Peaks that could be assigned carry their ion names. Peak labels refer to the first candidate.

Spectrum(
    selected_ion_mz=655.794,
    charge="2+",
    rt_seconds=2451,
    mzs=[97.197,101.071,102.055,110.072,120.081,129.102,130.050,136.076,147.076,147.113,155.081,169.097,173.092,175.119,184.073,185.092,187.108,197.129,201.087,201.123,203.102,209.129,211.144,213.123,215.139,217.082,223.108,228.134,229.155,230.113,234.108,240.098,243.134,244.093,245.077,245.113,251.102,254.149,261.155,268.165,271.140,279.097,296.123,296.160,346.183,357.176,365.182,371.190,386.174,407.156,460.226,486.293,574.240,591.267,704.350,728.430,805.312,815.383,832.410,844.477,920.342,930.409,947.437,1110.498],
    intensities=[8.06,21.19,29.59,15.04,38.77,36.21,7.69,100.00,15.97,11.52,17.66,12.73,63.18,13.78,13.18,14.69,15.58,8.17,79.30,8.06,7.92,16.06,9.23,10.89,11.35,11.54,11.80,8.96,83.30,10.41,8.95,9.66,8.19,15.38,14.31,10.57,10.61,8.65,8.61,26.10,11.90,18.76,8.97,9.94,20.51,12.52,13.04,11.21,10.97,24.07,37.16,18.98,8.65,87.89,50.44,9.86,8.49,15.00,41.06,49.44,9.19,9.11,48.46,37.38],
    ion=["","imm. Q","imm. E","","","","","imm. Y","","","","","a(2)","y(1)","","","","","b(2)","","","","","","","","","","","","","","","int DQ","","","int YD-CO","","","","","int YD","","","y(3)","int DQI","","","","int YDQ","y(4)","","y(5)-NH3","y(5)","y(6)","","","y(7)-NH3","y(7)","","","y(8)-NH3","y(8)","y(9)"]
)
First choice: AEYDQIMNGNR
Conf.: confident, 99%
Formula: C53H83N17O20S
Calculated mass: 1309.5721 Da
Intensity explained: 53%
Bonds covered: 8 of 10
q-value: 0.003
Protein: Intermediate filament protein ifa-2 (mua-6, O02365)
Location: 287-297
Protein's organism: Caenorhabditis elegans
Precursor neutral mass: 1309.573 Da
Residues whose order the peaks leave open: A1-E2, G9-N10

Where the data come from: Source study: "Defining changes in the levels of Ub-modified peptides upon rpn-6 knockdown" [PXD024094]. Sample source (organism): Caenorhabditis elegans. Experimental condition: material: whole worms; genotype: wild type; time: day 5 of adulthood; extract: diGly (K-ε-GG) peptide enrichment; treatment: vector RNAi (control). The proteins had been digested by trypsin. The measurements used Q Exactive HF as the mass spectrometer and HCD for fragmentation.